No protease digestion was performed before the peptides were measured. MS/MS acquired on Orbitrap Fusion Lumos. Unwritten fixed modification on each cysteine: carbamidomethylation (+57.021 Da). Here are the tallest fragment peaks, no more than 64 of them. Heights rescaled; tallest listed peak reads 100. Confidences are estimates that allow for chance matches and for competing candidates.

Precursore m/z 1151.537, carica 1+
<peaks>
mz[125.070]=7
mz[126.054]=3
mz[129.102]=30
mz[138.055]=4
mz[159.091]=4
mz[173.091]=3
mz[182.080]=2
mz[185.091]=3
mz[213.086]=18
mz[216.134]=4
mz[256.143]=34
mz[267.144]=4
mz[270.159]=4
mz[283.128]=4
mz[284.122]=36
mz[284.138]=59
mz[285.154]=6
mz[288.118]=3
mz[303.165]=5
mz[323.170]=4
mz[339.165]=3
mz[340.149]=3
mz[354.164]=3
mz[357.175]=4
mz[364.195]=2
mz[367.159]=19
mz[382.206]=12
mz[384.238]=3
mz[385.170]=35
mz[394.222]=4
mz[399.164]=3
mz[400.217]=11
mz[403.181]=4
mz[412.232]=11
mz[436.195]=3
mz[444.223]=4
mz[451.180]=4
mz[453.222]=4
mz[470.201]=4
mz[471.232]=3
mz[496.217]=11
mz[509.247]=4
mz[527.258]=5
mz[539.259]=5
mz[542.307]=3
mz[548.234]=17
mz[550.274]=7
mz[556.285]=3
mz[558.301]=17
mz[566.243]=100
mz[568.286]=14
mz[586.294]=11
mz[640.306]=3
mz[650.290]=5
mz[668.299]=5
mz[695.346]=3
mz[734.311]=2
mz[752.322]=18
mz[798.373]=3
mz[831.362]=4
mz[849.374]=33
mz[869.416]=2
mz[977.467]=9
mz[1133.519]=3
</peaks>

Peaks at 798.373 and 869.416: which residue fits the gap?
The two peaks differ by 71.043; this matches alanine (A), residue mass 71.037.

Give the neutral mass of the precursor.
It comes to 1150.530 Da, via (m/z − 1.00728) × 1.

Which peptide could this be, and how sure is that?
SSKPWPDATY
Estimated confidence: 0.99

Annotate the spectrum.
- 159.091: imm(W)
- 182.080: y1+
- 283.128: y2+
- 284.122: PDA internal
- 288.118: DAT internal
- 303.165: b3+
- 354.164: y3+
- 385.170: PDAT internal
- 399.164: WPD internal
- 400.217: b4+
- 412.232: KPW internal
- 451.180: y4-H2O+
- 470.201: WPDA internal
- 496.217: PWPD internal
- 548.234: y5-H2O+
- 558.301: a5+
- 566.243: y5+
- 568.286: b5-H2O+
- 586.294: b5+
- 668.299: PWPDAT internal
- 734.311: y6-H2O+
- 752.322: y6+
- 798.373: b7+
- 831.362: y7-H2O+
- 849.374: y7+
- 869.416: b8+
- 977.467: y8+
- 1133.519: precursor-H2O+

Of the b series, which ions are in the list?
b3, b4, b5, b7 and b8.